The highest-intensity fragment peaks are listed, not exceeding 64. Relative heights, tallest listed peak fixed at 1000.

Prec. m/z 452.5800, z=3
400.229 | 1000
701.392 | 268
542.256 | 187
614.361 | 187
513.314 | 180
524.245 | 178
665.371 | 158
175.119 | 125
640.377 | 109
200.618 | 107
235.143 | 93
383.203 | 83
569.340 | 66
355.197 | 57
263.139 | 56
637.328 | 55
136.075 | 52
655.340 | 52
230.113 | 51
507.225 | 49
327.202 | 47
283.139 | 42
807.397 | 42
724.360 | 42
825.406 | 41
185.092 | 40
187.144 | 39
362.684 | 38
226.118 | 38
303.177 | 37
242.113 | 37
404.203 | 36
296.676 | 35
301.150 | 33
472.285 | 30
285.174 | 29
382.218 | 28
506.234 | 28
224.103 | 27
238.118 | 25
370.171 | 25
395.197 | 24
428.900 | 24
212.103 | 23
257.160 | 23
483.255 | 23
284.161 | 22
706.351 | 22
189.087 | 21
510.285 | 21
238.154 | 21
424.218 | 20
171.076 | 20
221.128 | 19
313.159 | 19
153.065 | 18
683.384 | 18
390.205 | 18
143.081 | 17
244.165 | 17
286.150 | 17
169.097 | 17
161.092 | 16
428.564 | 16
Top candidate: QTAPSGLSTLPQR (confidence 0.99)
PTMs: none
Chemical formula: C57H98N18O20
Calculated monoisotopic mass: 1354.7205 Da
Matched intensity: 71%
Bonds covered: 9 of 12
Protein match: Aurora kinase B (AURKB, Q96GD4)
Organism: Homo sapiens
Precursor neutral mass: 1354.718 Da
Order not fixed by the main ion series: Q1-T2, P4-G6
Peaks accounted for:
ion	m/z
ST-CO internal	161.092
AP internal	169.097
ST-H2O internal	171.076
y1	175.119
PS internal	185.092
ST internal	189.087
y3++	200.618
b2-H2O	212.103
PSG-H2O internal	224.103
PQ internal	226.118
b2	230.113
PSG internal	242.113
y4++	257.160
b3-H2O	283.139
y2-NH3	286.150
b3	301.150
y2	303.177
PSGL internal	355.197
y3-H2O	382.218
y3-NH3	383.203
y3	400.229
y4	513.314
b6-H2O	524.245
b6	542.256
y5	614.361
b7-H2O	637.328
b7	655.340
y6-H2O	683.384
y6	701.392
b8-H2O	724.360
b9-H2O	825.406

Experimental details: Source species: Homo sapiens. Digestion enzyme: trypsin. The data were collected using HCD fragmentation.